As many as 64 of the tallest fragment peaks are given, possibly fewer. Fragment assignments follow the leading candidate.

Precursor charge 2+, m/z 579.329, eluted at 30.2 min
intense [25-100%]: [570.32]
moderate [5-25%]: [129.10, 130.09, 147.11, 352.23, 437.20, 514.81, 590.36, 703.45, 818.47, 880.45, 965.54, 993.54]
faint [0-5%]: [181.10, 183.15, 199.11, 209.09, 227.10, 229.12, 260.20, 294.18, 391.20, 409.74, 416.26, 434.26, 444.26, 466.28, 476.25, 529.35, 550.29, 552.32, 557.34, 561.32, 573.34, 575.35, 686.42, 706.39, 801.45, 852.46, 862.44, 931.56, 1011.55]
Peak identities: y1 +K = 147.11; y2 +L = 260.20; y4 +SS = 434.26; y5 +R = 590.36; y6 +I = 703.45; y6^2 = 352.23; y7 +D = 818.47; y7^2 = 409.74; y8 +L = 931.56; y8^2 = 466.28; y9^2 +P = 514.81; b2 +EP = 227.10; b9 = 1011.55; y1-18 = 129.10; y1-17 = 130.09; y5-17 = 573.34; y6-17 = 686.42; y7-17 = 801.45; b2-18 = 209.09; b4-18 = 437.20; b5-18 = 550.29; b6-18 = 706.39; b8-18 = 880.45; b9-18 = 993.54; a2 = 199.11; parent-18^2 = 570.32; int. LD = 229.12; int. IRSS = 444.26
Top candidate: EPLDIRSSLK
How sure: 0.99
Mods: none
Matched intensity: 89%
Order not fixed by the main ion series: none

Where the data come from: Recorded for this sample: run type: standard. Precursor fragmentation: HCD. No biological sample was used; the peptides were synthesised.